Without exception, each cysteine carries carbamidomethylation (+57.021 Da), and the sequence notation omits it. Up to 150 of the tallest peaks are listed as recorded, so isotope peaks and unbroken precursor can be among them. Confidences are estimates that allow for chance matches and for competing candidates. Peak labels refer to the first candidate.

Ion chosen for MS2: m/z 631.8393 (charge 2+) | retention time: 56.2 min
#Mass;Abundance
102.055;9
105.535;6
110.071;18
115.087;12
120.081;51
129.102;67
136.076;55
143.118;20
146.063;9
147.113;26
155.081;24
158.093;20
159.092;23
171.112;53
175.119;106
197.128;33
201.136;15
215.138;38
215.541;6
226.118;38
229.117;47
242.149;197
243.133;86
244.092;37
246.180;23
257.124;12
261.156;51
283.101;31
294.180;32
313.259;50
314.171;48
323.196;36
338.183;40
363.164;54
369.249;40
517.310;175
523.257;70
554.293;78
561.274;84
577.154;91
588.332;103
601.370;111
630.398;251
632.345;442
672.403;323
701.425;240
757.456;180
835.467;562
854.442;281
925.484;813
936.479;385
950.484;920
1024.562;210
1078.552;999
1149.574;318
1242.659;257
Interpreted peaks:
imm(E)	102.055
imm(Y)	136.076
y1-NH3	158.093
y1	175.119
internal EL-CO	215.138
b3	242.149
internal EL	243.133
internal GAD	244.092
internal AEL	314.171
y5	601.370
y6	672.403
y7	835.467
y8	950.484
y10	1078.552
ID: LAGADYAAELLR (confident)
Modifications: none
Elemental formula: C56H91N15O18
Precursor error: -2.1 ppm
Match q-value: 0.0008
From protein: UVR domain-containing protein (CHLRE_02g113700v5, A0A2K3E3A4)
Residues: 89-100
Stretches of unproven order: L1-A2, A8-L11

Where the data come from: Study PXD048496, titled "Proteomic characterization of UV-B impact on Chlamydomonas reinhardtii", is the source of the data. The biological material was derived from Chlamydomonas reinhardtii. Conditions of this sample: material: cells, membrane-enriched pellet; treatment: UV-B; time: 16 h; medium: High Salt Medium. Proteins were subjected to digestion with trypsin. What were the spectra measured on? Q Exactive HF.